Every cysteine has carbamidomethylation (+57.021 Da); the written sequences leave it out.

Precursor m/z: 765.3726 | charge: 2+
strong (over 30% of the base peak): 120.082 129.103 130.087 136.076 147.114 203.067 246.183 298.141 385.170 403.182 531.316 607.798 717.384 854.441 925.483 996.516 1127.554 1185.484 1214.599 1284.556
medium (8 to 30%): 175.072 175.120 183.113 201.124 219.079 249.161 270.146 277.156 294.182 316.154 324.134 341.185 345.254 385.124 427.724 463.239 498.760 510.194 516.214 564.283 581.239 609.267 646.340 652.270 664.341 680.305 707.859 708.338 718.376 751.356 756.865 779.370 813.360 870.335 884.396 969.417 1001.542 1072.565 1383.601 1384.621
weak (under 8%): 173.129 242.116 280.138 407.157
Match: DSLSMAAHADGEVVK (99%)
Chemical formula: C63H104N18O24S
Monoisotopic mass: 1528.7192 Da
Precursor mass error: +7.5 ppm
Matched intensity: 77%
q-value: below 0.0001
Observed mass: 1528.731 Da
Order not shown by the fragments: G11-E12
Assigned peaks:
ion	m/z
y(1) +K	147.11
y(2) +V	246.18
y(3) +V	345.25
y(5) +GE	531.32
y(6) +D	646.34
y(7) +A	717.38
y(8) +H	854.44
y(8) 2+	427.72
y(9) +A	925.48
y(9) 2+	463.24
y(10) +A	996.52
y(10) 2+	498.76
y(11) +M	1127.55
y(11) 2+	564.28
y(12) +S	1214.60
y(12) 2+	607.80
y(13) 2+ +L	664.34
y(14) 2+ +S	707.86
b(2) +DS	203.07
b(3) +L	316.15
b(4) +S	403.18
b(8)	813.36
b(9) +A	884.40
b(12) +DGE	1185.48
b(13) +V	1284.56
y(1)-H2O	129.10
y(1)-NH3	130.09
b(3)-H2O	298.14
b(4)-H2O	385.17
b(5)-H2O	516.21
a(2)	175.07
prec-NH3 2+	756.87
int(SL-CO)	173.13
int(SL-H2O)	183.11
int(SL)	201.12
int(SM)	219.08
int(HAD)	324.13

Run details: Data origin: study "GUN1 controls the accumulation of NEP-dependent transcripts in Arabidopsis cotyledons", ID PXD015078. Species sampled: Arabidopsis thaliana. Sample conditions: strain: Col-0; genotype: wild type; material: seedlings (cotyledons); treatment: lincomycin; time: 6 days after sowing; extract: soluble protein fraction. The proteins underwent trypsin digestion. Instrument | Q Exactive.